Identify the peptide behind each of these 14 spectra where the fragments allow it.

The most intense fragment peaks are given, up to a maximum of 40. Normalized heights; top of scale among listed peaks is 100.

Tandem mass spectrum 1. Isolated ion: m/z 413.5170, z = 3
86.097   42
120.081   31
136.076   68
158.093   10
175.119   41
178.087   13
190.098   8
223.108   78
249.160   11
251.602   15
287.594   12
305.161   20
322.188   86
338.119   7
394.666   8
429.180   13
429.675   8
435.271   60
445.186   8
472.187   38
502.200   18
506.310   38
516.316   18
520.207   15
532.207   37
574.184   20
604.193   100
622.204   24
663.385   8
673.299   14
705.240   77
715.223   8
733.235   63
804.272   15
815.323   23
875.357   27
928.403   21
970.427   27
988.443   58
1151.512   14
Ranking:
  SYISDEALFR plus a calcium ion in place of two protons (+37.947 Da), site not determined	0.90
Assignments:
322.188 y(2)+
223.108 a(2)+
705.240 a(6)+
136.076 imm(Y)
733.235 b(6)+
435.271 y(3)+
988.443 y(8)+
86.097 imm(L/I)
175.119 y(1)+
506.310 y(4)+
120.081 imm(F)
875.357 y(7)+
970.427 y(8)-H2O+
305.161 y(2)-NH3+
804.272 b(7)+
673.299 y(5)+
1151.512 y(9)+
429.180 y(7)-H2O++
158.093 y(1)-NH3+
715.223 b(6)-H2O+
394.666 y(6)++

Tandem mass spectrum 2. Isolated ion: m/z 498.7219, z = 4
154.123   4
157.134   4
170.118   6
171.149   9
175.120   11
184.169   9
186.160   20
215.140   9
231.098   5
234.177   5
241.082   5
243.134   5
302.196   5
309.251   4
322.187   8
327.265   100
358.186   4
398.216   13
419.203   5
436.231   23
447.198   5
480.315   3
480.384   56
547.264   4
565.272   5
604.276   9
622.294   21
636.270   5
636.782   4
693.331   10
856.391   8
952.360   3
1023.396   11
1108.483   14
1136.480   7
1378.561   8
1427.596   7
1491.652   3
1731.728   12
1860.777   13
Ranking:
  IEEELGDQAIYAGENFR and a calcium ion in place of two protons (+37.947 Da), position not fixed by the fragments	0.90
Assignments:
436.231 y(3)+
622.294 y(5)+
1108.483 a(10)+
1860.777 y(16)-H2O+
1731.728 y(15)-H2O+
175.120 y(1)+
1023.396 b(9)+
693.331 y(6)+
604.276 y(5)-H2O+
215.140 a(2)+
322.187 y(2)+
1378.561 y(12)+
856.391 y(7)+
1136.480 b(10)+
1427.596 b(13)+
565.272 y(4)+
243.134 b(2)+
419.203 y(3)-NH3+
547.264 y(4)-H2O+
1491.652 y(13)+
952.360 b(8)+

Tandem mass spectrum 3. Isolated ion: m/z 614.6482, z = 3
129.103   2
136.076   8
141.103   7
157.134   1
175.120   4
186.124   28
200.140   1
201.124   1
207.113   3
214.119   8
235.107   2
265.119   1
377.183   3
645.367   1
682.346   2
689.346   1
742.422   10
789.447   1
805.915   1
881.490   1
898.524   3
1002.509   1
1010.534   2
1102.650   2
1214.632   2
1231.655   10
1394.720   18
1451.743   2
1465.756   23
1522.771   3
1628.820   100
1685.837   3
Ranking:
  (cam)-GVYAYGFERPSAIQAR	0.70
Assignments:
1628.820 y(14)+
186.124 a(2)+
1465.756 y(13)+
1394.720 y(12)+
1231.655 y(11)+
742.422 y(7)+
136.076 imm(Y)
214.119 b(2)+
175.120 y(1)+
898.524 y(8)+
207.113 int. YA-CO
377.183 b(3)+
1214.632 y(11)-NH3+
235.107 int. YA
1010.534 y(9)-NH3+
805.915 y(14)-H2O++
881.490 y(8)-NH3+
645.367 y(6)+
689.346 y(12)-NH3++

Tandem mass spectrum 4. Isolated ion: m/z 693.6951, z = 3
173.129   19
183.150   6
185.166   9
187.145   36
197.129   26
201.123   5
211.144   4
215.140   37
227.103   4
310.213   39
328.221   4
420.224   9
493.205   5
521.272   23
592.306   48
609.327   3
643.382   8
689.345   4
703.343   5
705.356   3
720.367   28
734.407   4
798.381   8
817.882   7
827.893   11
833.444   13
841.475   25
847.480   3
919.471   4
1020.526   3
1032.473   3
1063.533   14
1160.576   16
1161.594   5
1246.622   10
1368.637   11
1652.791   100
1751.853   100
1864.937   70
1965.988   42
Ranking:
  ITIVGNLADTPELQATSTGR and a sodium ion in place of a proton (+21.982 Da), position not fixed by the fragments	0.90
Assignments:
1751.853 y(17)+
1652.791 y(16)+
1864.937 y(18)+
592.306 y(6)+
1965.988 y(19)+
310.213 b(3)-H2O+
215.140 b(2)+
187.145 a(2)+
720.367 y(7)+
197.129 b(2)-H2O+
521.272 y(5)+
1160.576 y(11)+
833.444 y(8)+
1368.637 y(13)+
1246.622 b(12)+
420.224 y(4)+
798.381 y(15)++
817.882 y(16)-H2O++
703.343 y(7)-NH3+
227.103 int. PE
328.221 b(3)+
919.471 b(9)+
1020.526 b(10)+

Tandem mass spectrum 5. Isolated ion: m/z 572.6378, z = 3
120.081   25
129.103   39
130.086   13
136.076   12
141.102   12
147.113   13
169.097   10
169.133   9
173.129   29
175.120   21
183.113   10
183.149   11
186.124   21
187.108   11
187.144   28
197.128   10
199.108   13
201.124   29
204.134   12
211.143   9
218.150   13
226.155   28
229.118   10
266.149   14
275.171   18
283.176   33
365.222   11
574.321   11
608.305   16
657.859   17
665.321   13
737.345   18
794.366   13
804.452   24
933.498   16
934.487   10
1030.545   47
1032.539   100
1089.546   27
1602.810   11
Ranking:
  LSSNPK(cam)PVVEFNEAK	0.65
Assignments:
1032.539 y(9)+
129.103 y(1)-H2O+
173.129 a(2)+
201.124 b(2)+
120.081 imm(F)
737.345 y(6)+
657.859 y(11)++
608.305 y(5)+
130.086 y(1)-NH3+
147.113 y(1)+
218.150 y(2)+
1602.810 y(14)+
183.113 b(2)-H2O+

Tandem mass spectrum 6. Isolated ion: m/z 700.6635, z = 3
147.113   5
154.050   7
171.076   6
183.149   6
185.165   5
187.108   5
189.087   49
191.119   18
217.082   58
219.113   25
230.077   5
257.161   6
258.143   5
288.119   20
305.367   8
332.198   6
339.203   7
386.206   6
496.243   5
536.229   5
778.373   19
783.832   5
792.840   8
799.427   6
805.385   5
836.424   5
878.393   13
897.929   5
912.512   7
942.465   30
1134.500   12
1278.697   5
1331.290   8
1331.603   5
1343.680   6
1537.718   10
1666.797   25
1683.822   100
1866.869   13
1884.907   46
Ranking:
  SEAEPLQLIDAYSELQQK and a calcium ion in place of two protons (+37.947 Da), position not fixed by the fragments	0.40
Assignments:
1683.822 y(14)+
217.082 b(2)+
189.087 a(2)+
942.465 y(16)++
1666.797 y(14)-NH3+
288.119 b(3)+
1866.869 y(16)-NH3+
1134.500 b(10)+
339.203 int. PLQ
386.206 y(3)-NH3+
257.161 y(2)-H2O+
147.113 y(1)+
897.929 y(15)-H2O++
258.143 y(2)-NH3+

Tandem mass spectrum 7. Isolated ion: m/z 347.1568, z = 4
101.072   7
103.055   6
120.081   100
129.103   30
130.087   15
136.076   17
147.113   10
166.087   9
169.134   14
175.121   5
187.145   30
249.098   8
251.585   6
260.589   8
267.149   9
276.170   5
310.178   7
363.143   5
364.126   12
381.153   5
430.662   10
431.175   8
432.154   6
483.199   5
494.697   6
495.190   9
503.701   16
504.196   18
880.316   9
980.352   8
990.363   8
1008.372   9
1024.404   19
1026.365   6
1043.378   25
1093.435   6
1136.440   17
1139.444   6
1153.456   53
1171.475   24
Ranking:
  TIFFKDDGNYK, carrying a calcium ion in place of two protons (+37.947 Da) at an undetermined site	0.40
Assignments:
120.081 imm(F)
1153.456 y(9)-H2O+
187.145 a(2)+
129.103 y(1)-H2O+
1171.475 y(9)+
1024.404 y(8)+
504.196 y(8)-NH3++
136.076 imm(Y)
503.701 y(8)-H2O++
130.087 y(1)-NH3+
147.113 y(1)+
430.662 y(7)-NH3++
310.178 y(2)+
276.170 int. FK

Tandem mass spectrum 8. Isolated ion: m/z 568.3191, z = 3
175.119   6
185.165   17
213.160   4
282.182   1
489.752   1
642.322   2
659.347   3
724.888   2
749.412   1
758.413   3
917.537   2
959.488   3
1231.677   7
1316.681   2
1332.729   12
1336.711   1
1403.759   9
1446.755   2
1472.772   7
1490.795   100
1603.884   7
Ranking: unassigned

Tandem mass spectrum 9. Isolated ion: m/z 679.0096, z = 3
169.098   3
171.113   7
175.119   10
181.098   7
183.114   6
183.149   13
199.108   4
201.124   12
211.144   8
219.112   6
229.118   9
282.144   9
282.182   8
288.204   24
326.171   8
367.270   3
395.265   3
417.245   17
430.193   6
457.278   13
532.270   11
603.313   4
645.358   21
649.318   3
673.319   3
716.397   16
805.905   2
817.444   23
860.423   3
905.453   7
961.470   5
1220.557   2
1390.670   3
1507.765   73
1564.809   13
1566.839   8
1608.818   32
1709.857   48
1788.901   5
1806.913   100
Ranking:
  IDPTTPLEESITALDEIR with a sodium ion in place of a proton (+21.982 Da) (unlocalised)	0.90
Assignments:
1806.913 y(16)+
1507.765 y(13)+
1709.857 y(15)+
1608.818 y(14)+
288.204 y(2)+
817.444 y(7)+
645.358 y(5)+
417.245 y(3)+
716.397 y(6)+
183.149 int. PL-CO
201.124 a(2)+
532.270 y(4)+
175.119 y(1)+
229.118 b(2)+
326.171 b(3)+
211.144 int. PL
171.113 int. PT-CO
181.098 int. PT-H2O
1788.901 y(16)-H2O+
961.470 y(17)++
199.108 int. PT
649.318 y(11)++
1390.670 b(13)+

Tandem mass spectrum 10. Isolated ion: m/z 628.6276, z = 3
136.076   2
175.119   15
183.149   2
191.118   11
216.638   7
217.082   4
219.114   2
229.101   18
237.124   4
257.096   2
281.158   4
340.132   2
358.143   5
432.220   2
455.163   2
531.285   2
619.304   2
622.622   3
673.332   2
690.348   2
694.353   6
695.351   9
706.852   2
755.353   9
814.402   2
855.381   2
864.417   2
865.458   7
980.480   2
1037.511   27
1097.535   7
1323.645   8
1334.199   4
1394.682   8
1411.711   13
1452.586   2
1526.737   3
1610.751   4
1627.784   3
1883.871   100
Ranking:
  C(pyrocam)LTDASRPYFEETRR	0.75
Assignments:
1883.871 parent+
229.101 a(2)+
175.119 y(1)+
1411.711 y(11)+
755.353 y(12)-NH3++
1323.645 y(10)-NH3+
1394.682 y(11)-NH3+
216.638 y(3)++
1097.535 y(8)+
358.143 b(3)+
1610.751 y(13)-NH3+
281.158 y(4)++
217.082 int. TD
1526.737 y(12)+
1627.784 y(13)+
622.622 parent-H2O+++
455.163 b(4)-H2O+
340.132 b(3)-H2O+
257.096 b(2)+
855.381 b(14)++
136.076 imm(Y)
690.348 y(5)+
814.402 y(13)++
673.332 y(5)-NH3+

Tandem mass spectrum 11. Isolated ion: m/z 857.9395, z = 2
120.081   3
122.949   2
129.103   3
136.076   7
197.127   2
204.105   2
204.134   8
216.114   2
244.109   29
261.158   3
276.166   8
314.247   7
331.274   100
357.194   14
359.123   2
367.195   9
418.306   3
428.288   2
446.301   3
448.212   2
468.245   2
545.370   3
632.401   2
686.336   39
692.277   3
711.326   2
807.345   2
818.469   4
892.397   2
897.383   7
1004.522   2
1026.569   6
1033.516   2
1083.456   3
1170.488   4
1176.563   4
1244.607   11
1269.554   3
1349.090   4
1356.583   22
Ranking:
  GWIIPNYALPPSEEK with an M+1 precursor	0.20
  GWIIPN(deam)YALPPSEEK	0.20
Deamidation and a 13C precursor both add about 1 Da.
Assignments (first sequence):
686.336 y(6)+
244.109 b(2)+
357.194 b(3)+
1244.607 y(11)+
136.076 imm(Y)
129.103 y(1)-H2O+
216.114 a(2)+
1033.516 y(9)+

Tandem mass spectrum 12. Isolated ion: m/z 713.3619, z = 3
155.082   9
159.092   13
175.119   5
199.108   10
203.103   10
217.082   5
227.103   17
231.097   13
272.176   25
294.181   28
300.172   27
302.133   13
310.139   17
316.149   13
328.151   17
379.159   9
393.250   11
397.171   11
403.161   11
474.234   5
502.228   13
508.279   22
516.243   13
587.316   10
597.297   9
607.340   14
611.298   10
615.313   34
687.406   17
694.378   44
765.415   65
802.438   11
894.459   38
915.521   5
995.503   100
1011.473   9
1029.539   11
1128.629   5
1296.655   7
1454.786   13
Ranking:
  IWTDVPETSITEASVDVFK with an M+1 precursor	0.99
Chemical formula: C97H149N21O33 | Intensity explained: 84%
Assignments:
995.503 y(9)+
765.415 y(7)+
694.378 y(6)+
894.459 y(8)+
615.313 b(5)+
294.181 y(2)+
300.172 b(2)+
272.176 a(2)+
508.279 y(4)+
328.151 int. PET
310.139 int. PET-H2O
227.103 int. PE
607.340 y(5)+
231.097 int. ET
159.092 imm(W)
516.243 b(4)+
316.149 int. TDV
502.228 int. WTDV
302.133 int. TEA
393.250 y(3)+
403.161 int. WTD
199.108 int. PE-CO
587.316 a(5)+
203.103 int. ET-CO
597.297 b(5)-H2O+
1011.473 b(9)-H2O+
1296.655 y(12)+
217.082 int. TD

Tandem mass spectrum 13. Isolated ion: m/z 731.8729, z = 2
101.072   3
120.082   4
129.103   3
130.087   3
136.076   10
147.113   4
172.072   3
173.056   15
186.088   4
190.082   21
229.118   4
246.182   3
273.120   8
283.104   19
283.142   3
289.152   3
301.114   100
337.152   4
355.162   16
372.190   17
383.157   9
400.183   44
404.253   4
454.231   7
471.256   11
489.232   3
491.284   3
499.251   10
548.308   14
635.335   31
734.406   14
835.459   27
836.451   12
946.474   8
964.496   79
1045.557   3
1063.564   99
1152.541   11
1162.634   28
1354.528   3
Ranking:
  N(deam)GQVVETVSGSSAVK	0.95
Chemical formula: C60H103N17O25 | Intensity explained: 84%
Assignments:
301.114 b(3)+
1063.564 y(11)+
964.496 y(10)+
400.183 b(4)+
635.335 y(7)+
1162.634 y(12)+
835.459 y(9)+
283.104 b(3)-H2O+
372.190 a(4)+
173.056 b(2)+
734.406 y(8)+
548.308 y(6)+
471.256 a(5)+
499.251 b(5)+
383.157 b(4)-NH3+
273.120 a(3)+
404.253 y(4)+
147.113 y(1)+
229.118 int. VE
186.088 int. GQ
1045.557 y(11)-H2O+
129.103 y(1)-H2O+
246.182 y(2)+
491.284 y(5)+
130.087 y(1)-NH3+
101.072 imm(Q)

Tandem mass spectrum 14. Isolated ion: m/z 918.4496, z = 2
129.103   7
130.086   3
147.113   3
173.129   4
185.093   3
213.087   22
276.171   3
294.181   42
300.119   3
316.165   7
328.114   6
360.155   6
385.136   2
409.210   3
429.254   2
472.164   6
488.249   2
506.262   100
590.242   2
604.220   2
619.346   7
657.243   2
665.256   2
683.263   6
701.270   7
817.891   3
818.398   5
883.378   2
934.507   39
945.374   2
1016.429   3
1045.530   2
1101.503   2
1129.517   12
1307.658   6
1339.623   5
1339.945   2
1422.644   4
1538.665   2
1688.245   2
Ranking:
  ISPDN(deam)GSTQPFAIPDFK with an M+1 precursor	0.90
Chemical formula: C83H123N19O28 | Intensity explained: 83%
Assignments:
506.262 y(4)+
294.181 y(2)+
934.507 y(8)+
213.087 int. PD
316.165 int. PFA
619.346 y(5)+
129.103 y(1)-H2O+
328.114 int. PDN(deam)
472.164 int. PDN(deam)GS
360.155 int. PDF
1307.658 y(12)+
818.398 y(15)++ isotope
173.129 a(2)+
300.119 int. SPD
185.093 int. SP
130.086 y(1)-NH3+
409.210 y(3)+
276.171 y(2)-H2O+
147.113 y(1)+
817.891 y(15)++
385.136 int. PDN(deam)G
1045.530 y(9)-NH3+
883.378 b(9)-H2O+
488.249 y(4)-H2O+

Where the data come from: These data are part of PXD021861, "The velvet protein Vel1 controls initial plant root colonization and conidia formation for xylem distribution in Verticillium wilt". Sample origin: Verticillium dahliae JR2. The protease used was trypsin. Instrument: Q Exactive HF. The peak lists were processed by MaxQuant, which moves fragments of known charge to their 1+ m/z.